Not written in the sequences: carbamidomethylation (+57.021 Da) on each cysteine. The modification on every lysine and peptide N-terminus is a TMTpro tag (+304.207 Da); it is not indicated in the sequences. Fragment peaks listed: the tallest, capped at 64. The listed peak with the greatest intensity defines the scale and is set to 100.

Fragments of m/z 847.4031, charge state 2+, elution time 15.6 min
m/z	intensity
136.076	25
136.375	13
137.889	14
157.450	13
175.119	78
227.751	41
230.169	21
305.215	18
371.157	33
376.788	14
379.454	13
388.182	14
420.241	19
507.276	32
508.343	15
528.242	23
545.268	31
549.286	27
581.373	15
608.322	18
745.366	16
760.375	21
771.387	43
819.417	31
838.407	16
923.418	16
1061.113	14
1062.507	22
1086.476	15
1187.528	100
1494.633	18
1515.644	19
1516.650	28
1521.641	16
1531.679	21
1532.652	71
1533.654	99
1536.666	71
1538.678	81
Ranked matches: {"SDTYYQSPTGDR": "99%"}
PTMs: only the fixed ones | Elemental formula: C66[13C]7H109N17[15N]2O27 | Error: +0.0 ppm | Explained intensity: 39% | Bond coverage: 6 of 11 | Measured neutral mass: 1692.792 Da | Order not shown by the fragments: S1-D2, Y5-Q6, P8-D11
What each peak is: y1 175.119, y5 545.268, y8 923.418, y9 1086.476, y10 1187.528, b2 507.276, b3 608.322, b4 771.387, b6 1062.507, y5-NH3 528.242, precursor-H2O++ 838.407, int(PTGD) 371.157, Imm-Y 136.076, intact tag 305.215

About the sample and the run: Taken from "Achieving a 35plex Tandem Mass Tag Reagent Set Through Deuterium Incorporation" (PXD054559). Origin (species): Homo sapiens. Conditions of this sample: material: cells. Enzyme used for proteolysis: trypsin. Fragmentation | HCD.